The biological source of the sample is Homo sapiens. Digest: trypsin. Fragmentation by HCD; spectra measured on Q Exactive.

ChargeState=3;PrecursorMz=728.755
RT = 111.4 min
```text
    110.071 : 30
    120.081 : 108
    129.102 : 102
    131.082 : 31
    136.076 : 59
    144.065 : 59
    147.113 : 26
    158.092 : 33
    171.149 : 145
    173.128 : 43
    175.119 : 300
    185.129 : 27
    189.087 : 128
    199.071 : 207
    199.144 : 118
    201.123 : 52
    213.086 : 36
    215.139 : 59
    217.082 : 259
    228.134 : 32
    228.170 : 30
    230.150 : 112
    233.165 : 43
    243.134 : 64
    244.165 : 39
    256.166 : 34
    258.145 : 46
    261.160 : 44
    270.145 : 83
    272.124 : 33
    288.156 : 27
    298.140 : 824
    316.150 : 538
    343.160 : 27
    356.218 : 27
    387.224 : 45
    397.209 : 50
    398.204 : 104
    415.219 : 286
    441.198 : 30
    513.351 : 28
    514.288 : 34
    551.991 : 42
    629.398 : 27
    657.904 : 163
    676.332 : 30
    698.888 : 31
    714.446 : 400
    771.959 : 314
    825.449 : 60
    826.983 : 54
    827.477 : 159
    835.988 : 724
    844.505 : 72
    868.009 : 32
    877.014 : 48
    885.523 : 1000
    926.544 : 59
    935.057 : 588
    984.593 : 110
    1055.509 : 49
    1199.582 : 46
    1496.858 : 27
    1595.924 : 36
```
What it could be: {"DTVVVQDLGNIFTRLPLKR": "almost certain, 99%"}
Modifications: none
Elemental formula: C98H166N28O28
Monoisotopic mass: 2183.2426 Da
Backbone bonds with an ion: 10 of 18
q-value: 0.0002
Neutral mass: 2183.243 Da
Fragment ions:
| m/z | ion |
|---|---|
| 885.523 | y15^2 |
| 298.140 | b3-18 |
| 835.988 | y14^2 |
| 935.057 | y16^2 |
| 316.150 | b3 |
| 714.446 | y12^2 |
| 771.959 | y13^2 |
| 175.119 | y1 |
| 415.219 | b4 |
| 217.082 | b2 |
| 199.071 | b2-18 |
| 657.904 | y11^2 |
| 827.477 | y14-17^2 |
| 171.149 | int. VV-28 |
| 189.087 | a2 |
| 199.144 | int. VV |
| 984.593 | y17^2 |
| 120.081 | F immonium |
| 926.544 | y16-17^2 |
| 826.983 | y14-18^2 |
| 201.123 | int. TV |
| 397.209 | b4-18 |
| 877.014 | y15-17^2 |
| 387.224 | a4 |
| 261.160 | int. IF |
| 173.128 | int. TV-28 |
| 233.165 | int. IF-28 |
| 514.288 | b5 |
| 158.092 | y1-17 |
| 228.134 | int. VQ |
| 513.351 | y4 |
| 629.398 | y10^2 |
| 343.160 | int. VQD |
| 288.156 | a3 |